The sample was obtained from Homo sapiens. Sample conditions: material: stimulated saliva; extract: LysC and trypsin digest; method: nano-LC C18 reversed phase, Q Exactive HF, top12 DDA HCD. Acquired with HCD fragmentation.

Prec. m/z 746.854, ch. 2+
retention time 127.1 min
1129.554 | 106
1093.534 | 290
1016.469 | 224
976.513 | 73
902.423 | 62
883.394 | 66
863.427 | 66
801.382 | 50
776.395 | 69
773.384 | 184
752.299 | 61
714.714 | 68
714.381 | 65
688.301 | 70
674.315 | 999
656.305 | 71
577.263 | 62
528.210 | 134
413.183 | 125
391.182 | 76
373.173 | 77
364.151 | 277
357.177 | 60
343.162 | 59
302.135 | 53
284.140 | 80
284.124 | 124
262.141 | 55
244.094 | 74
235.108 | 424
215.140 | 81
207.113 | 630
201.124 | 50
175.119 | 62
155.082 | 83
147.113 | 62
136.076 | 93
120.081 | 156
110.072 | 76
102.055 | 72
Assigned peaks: 147.11 [y1], 262.14 [y2], 391.18 [y3], 577.26 [y4], 674.32 [y5], 773.38 [y6], 902.42 [y7], 1016.47 [y8], 1129.55 [y9], 235.11 [b2], 364.15 [b3], 373.17 [y3-18], 656.31 [y5-18], 801.38 [b7-18], 207.11 [a2], 244.09 [internal NE], 284.14 [internal PW], 343.16 [internal NEV], 357.18 [internal Q(deam)IN], 413.18 [internal PWE], 528.21 [internal PWED], 102.06 [imm E], 120.08 [imm F]
Assignment: SFQ(deam)INEVPWEDK
Estimated confidence: 0.99
Other candidates: none in contention
Molecular formula: C68H97N15O23; Explained intensity: 74%; Backbone bonds with an ion: 10 of 11; Organism: Homo sapiens; Order not fixed by the main ion series: S1-F2